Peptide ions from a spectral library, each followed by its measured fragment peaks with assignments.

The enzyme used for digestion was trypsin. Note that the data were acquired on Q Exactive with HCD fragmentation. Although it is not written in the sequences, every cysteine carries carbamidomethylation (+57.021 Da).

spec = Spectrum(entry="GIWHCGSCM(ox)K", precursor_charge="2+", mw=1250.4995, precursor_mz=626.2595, mz=[694.265, 831.319, 324.145, 534.231, 936.438, 758.259, 416.166, 286.138, 448.166, 226.118, 865.401, 509.207, 895.327, 519.245, 390.182, 1037.480, 224.118, 1017.411, 466.259, 198.087, 847.416, 305.091, 598.233, 501.193, 297.154, 294.148, 230.149, 940.422, 296.152, 764.360, 541.205, 594.256, 298.097, 254.151, 456.209, 654.289, 216.097, 989.497, 435.162, 845.421], relInt=[100, 65, 51, 44, 44, 43, 43, 37, 28, 25, 25, 22, 22, 20, 19, 19, 19, 19, 18, 18, 17, 17, 17, 16, 16, 16, 16, 16, 15, 14, 14, 14, 13, 13, 13, 12, 12, 12, 12, 12], ion=["y6-CH4SO+", "y7-CH4SO+", "", "y5-CH4SO+", "", "y6+", "y7-CH4SO++", "", "y7++", "", "", "", "y7+", "", "y3-CH4SO+", "", "", "y8-CH4SO+", "", "", "", "", "y5+", "", "", "y2+", "y2-CH4SO+", "", "", "", "y4+", "parent-CH4SO++", "", "", "", "b5+", "", "", "", ""])
Est. probability: 99%